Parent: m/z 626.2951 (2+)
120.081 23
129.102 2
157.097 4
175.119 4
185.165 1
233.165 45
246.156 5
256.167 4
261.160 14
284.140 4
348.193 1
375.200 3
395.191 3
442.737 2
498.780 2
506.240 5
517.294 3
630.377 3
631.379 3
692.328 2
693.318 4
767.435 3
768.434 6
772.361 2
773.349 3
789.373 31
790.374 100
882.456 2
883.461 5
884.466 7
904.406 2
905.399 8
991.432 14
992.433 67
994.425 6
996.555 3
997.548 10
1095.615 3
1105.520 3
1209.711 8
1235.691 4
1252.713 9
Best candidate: FISDPWMEAR, probability 99%
Mods: none
Calculated monoisotopic mass: 1250.5754 Da
Bond coverage: 7 of 9
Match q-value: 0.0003
From protein: Cystathionine beta-synthase (LOC113504890, A0A7E5WSQ6)
Organism: Trichoplusia ni
Neutral mass: 1250.576 Da
Order not shown by the fragments: F1-I2, P5-W6
Assigned peaks: y1 +R at 175.119, y2 +A at 246.156, y3 +E at 375.200, y4 +M at 506.240, y6 +PW at 789.373, y6++ at 395.191, y7 +D at 904.406, y8 +S at 991.432, b2 +FI at 261.160, b3 +S at 348.193, a2 at 233.165, imm F at 120.081

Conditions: Organisms in this study: Spodoptera frugiperda and Trichoplusia ni. Conditions of this sample: strain: High Five; material: cells; extract: tryptic peptides, high pH reversed-phase prefractionated; method: MaxQuant Andromeda peak list, HCD FTMS. Digestion was done with trypsin. Where isotope peaks gave a fragment's charge, it was converted to its singly charged m/z.